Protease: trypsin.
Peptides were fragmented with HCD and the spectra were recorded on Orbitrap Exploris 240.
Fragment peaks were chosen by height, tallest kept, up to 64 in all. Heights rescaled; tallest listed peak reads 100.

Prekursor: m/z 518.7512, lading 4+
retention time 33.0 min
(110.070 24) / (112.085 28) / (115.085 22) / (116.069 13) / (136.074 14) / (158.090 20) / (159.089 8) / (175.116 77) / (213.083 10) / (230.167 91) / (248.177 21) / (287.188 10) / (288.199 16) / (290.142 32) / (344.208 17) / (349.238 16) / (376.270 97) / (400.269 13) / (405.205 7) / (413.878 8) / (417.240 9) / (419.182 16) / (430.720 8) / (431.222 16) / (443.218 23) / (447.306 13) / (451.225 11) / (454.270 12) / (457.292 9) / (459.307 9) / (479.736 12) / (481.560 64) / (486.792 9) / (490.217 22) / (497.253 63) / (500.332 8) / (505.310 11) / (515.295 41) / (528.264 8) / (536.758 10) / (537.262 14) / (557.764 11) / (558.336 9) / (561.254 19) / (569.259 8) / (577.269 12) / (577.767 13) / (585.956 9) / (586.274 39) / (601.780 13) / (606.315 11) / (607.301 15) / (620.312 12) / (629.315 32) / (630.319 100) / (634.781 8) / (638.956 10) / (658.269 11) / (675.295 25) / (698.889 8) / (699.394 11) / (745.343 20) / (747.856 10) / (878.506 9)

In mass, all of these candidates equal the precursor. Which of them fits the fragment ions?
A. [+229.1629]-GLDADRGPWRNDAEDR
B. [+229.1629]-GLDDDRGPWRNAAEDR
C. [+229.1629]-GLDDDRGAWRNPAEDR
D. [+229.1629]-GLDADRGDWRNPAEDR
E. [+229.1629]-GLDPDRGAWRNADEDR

Choice B ([+229.1629]-GLDDDRGPWRNAAEDR). Totals of matched b and y ions: 8 for A, 18 for B, 16 for C, 8 for D and 6 for E.

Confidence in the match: almost certain
Fragment ions: 112.085 = imm(R-NH3), 158.090 = y1-NH3, 159.089 = imm(W), 175.116 = y1, 230.167 = intact tag, 287.188 = b1, 290.142 = y2, 400.269 = b2, 419.182 = y3, 443.218 = y11³⁺, 451.225 = b6²⁺, 479.736 = b7²⁺, 481.560 = y12³⁺, 490.217 = y4, 497.253 = internal-RGPW, 515.295 = b3, 528.264 = b8²⁺, 557.764 = y9²⁺, 561.254 = y5, 577.269 = y10-H2O²⁺, 577.767 = y10-NH3²⁺, 586.274 = y10²⁺, 630.319 = b4, 658.269 = y6-NH3, 675.295 = y6, 745.343 = b5, 747.856 = b11-NH3²⁺